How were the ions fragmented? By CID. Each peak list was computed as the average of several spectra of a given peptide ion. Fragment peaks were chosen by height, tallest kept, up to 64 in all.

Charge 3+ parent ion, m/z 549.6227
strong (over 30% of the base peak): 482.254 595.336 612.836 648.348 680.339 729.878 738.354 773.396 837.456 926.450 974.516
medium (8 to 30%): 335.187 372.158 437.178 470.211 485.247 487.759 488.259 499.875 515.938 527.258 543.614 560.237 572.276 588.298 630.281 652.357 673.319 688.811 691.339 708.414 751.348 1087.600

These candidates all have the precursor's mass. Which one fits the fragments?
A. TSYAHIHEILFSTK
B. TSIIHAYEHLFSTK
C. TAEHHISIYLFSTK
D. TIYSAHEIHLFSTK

The peptide is TSYAHIHEILFSTK (A).

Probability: 0.99
Explained peaks:
y12^2+: 729.878
y13^2+: 773.396
y11^2+: 648.348
y8: 974.516
y7: 837.456
y5: 595.336
y4: 482.254
y10^2+: 612.836
y6: 708.414
y9: 1087.600
internal YAHI: 485.247
y8^2+ 13C: 488.259
internal YAH: 372.158
y8^2+: 487.759
y13^3+: 515.938
precursor-18^3+: 543.614
b8^2+: 470.211
b5: 560.237
b6: 673.319
b12-18^2+: 691.339
y3: 335.187